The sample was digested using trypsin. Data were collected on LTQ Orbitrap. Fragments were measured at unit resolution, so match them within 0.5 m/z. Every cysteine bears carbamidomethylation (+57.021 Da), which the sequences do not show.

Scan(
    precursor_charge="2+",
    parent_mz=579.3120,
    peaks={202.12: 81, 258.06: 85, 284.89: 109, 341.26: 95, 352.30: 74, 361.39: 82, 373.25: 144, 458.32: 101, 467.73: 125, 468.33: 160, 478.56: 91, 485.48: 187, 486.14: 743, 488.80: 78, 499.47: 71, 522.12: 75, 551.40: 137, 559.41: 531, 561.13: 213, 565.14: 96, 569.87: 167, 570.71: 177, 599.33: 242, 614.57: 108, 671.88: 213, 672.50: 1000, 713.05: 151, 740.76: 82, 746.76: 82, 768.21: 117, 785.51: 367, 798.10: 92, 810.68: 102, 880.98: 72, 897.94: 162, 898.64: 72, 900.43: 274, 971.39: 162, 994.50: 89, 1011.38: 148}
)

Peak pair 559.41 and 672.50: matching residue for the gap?
Gap: 113.09 | Match: leucine or isoleucine (L/I) | Residue mass: 113.08

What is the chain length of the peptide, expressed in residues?
11 residues.

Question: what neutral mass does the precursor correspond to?
With 1.00728 as the proton mass, (m/z − 1.00728) × 2 = 1156.609 Da.

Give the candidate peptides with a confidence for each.
DAADIINNALK (confident)

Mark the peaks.
559.41	y5
672.50	y6
785.51	y7
900.43	y8
971.39	y9
522.12	y10(2+)
258.06	b3
373.25	b4
486.14	b5
599.33	b6
898.64	b9
1011.38	b10
994.50	b10-NH3